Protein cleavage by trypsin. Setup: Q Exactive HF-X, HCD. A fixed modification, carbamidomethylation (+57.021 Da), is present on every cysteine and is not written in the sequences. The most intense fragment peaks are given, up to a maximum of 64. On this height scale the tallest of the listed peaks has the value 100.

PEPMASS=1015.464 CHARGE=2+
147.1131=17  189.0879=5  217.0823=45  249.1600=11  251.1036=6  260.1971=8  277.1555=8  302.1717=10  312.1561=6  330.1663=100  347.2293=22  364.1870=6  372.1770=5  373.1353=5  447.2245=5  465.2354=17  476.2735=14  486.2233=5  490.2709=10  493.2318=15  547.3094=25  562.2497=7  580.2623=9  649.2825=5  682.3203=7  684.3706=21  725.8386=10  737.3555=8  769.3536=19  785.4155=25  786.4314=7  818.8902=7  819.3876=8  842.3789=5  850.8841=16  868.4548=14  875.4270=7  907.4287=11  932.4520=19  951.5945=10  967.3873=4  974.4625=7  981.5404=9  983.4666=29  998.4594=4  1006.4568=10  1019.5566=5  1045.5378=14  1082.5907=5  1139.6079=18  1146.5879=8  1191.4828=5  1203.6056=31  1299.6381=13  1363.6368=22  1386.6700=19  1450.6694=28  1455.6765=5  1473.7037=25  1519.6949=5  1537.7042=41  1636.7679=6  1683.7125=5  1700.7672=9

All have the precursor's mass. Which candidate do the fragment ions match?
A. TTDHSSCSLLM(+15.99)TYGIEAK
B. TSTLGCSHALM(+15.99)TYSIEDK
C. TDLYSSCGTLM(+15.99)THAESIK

TDLYSSCGTLM(+15.99)THAESIK (C).

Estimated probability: 99%
Ions assigned:
330.1663: b3+
217.0823: b2+
1537.7042: y14+
1203.6056: y11+
983.4666: p-CH4SO++
1450.6694: y13+
547.3094: y5+
1473.7037: y14-CH4SO+
785.4155: y7+
1363.6368: y12+
347.2293: y3+
684.3706: y6+
769.3536: y14++
1386.6700: y13-CH4SO+
932.4520: y8+
1139.6079: y11-CH4SO+
147.1131: y1+
465.2354: a4+
850.8841: y15++
493.2318: b4+
868.4548: y8-CH4SO+
476.2735: y4+
1045.5378: y9+
1299.6381: y12-CH4SO+
249.1600: int(LY-CO)
907.4287: y16++
725.8386: y13++
302.1717: a3+
1006.4568: p-H2O++
981.5404: y9-CH4SO+
580.2623: b5+
1700.7672: y15+
277.1555: int(LY)
1146.5879: y10+
260.1971: y2+
819.3876: y15-CH4SO++ isotope
737.3555: y14-CH4SO++
562.2497: b5-H2O+
875.4270: y16-CH4SO++
682.3203: y12++
818.8902: y15-CH4SO++
251.1036: int(YS)
1636.7679: y15-CH4SO+
312.1561: b3-H2O+
364.1870: int(LYS)
189.0879: a2+
1519.6949: y14-H2O+
649.2825: b6-H2O+
1082.5907: y10-CH4SO+
842.3789: y15-NH3++
1683.7125: b15+
967.3873: b9-H2O+